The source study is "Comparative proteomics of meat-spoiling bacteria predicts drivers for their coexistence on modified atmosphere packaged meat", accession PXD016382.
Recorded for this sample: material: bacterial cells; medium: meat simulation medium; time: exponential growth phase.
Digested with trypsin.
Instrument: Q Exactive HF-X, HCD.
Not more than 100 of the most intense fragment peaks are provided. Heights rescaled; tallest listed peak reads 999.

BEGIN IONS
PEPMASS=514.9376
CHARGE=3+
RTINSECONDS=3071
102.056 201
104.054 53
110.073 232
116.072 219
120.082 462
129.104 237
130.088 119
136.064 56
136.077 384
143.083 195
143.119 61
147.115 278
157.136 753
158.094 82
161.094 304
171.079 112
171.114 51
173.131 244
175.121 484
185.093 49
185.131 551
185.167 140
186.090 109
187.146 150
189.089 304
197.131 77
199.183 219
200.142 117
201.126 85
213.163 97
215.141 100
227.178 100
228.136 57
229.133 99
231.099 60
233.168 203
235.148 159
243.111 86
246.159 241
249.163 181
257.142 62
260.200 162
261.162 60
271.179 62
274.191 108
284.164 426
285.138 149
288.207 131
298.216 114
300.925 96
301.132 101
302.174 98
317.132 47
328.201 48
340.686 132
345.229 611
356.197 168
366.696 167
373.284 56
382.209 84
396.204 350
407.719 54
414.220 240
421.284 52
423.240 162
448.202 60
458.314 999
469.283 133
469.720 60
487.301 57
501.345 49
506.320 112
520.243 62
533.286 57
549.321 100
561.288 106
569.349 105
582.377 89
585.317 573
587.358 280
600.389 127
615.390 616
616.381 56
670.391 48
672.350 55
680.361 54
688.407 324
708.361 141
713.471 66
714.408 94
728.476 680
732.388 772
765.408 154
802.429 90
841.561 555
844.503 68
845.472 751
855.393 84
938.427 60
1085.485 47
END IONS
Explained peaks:
m/z 102.056: imm. E
m/z 104.054: imm. M
m/z 110.073: imm. H
m/z 120.082: imm. F
m/z 136.077: imm. Y
m/z 158.094: y1-17
m/z 175.121: y1
m/z 229.133: y2-17
m/z 246.159: y2
m/z 249.163: a2
m/z 328.201: y3-17
m/z 345.229: y3
m/z 396.204: b3-18
m/z 414.220: b3
m/z 448.202: int(YHF)
m/z 458.314: y4
m/z 469.720: b7-18(2+)
m/z 561.288: b4
m/z 569.349: y5-18
m/z 587.358: y5
m/z 670.391: y6-18
m/z 680.361: a5
m/z 688.407: y6
m/z 708.361: b5
m/z 855.393: b6
m/z 938.427: b7-18
m/z 1085.485: b8
Call: LYHFFM(+15.99)TELVAR, firm
Modified residues: oxidation on M6
Calculated mass: 1541.7701 Da
Intensity explained: 32%
Neutral mass: 1541.791 Da
Order not fixed by the main ion series: L1-H3
Likely interfering peptide: STLINQIIK, charge 2, m/z 515.33; its peaks: y1 147.115, b2 189.089, y2 260.200, b3 302.174, y3 373.284, y4 501.345, y5 615.390, y6 728.476, y7 841.561